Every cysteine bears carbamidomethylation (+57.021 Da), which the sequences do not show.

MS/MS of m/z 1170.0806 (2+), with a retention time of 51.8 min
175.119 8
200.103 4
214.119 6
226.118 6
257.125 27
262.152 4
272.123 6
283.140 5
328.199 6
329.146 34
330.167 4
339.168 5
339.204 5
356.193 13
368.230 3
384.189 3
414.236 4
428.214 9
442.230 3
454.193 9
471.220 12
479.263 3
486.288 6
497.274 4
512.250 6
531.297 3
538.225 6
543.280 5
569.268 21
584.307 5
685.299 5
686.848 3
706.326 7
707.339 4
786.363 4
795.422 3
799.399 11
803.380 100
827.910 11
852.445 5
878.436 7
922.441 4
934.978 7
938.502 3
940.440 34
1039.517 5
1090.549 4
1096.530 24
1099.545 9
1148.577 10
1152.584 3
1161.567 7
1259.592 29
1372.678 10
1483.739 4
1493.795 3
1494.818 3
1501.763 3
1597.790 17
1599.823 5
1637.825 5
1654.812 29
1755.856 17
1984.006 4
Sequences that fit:
- (carb)-VGGVDLTGPQLYGVHPHGSYSR, 99%
Molecular formula: C103H155N31O32
Theoretical neutral mass: 2338.1454 Da
Precursor mass error: +0.5 ppm
Share of listed intensity explained: 77%
Bonds covered: 18 of 21
From protein: Proteasome subunit beta type-10 (PSMB10, P40306)
Protein positions: 139-160
Taxon: Homo sapiens
Precursor neutral mass: 2338.147 Da
Ions assigned: 175.119 = y_1, 262.152 = y_2, 512.250 = y_4, 569.268 = y_5, 706.326 = y_6, 803.380 = y_7, 940.440 = y_8, 1039.517 = y_9, 1096.530 = y_10, 1259.592 = y_11, 1372.678 = y_12, 686.848 = y_12^2, 1597.790 = y_14, 799.399 = y_14^2, 1654.812 = y_15, 827.910 = y_15^2, 1755.856 = y_16, 878.436 = y_16^2, 934.978 = y_17^2, 200.103 = b_2, 257.125 = b_3, 356.193 = b_4, 471.220 = b_5, 584.307 = b_6, 328.199 = a_4, 1161.567 = p-NH3^2, 214.119 = int. GGV, 226.118 = int. PQ, 272.123 = int. GVD, 283.140 = int. GPQ, 329.146 = int. GGVD, 330.167 = int. DLT, 339.204 = int. PQL, 384.189 = int. TGPQ

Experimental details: The sample comes from Homo sapiens. Fragmentation by HCD.